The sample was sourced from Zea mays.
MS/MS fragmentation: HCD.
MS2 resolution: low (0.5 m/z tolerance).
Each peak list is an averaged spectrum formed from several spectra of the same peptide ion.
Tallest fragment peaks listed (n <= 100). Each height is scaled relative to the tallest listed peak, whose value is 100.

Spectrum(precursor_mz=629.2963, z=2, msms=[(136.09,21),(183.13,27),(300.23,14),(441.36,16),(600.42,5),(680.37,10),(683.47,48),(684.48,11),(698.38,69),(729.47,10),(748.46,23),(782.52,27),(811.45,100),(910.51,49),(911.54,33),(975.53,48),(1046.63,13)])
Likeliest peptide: FAEVLEM[Oxidation]M[Oxidation]GAK, 90%
Molecular formula: C54H88N12O18S2
Theoretical neutral mass: 1256.5781 Da
Cleavages seen: 3 of 10
Order not fixed by the main ion series: F1-E3, E6-K11
Ion assignments: {"680.37": "y6-H2O+", "698.38": "y6+", "811.45": "y7+", "910.51": "y8+", "911.54": "y8+ M+1"}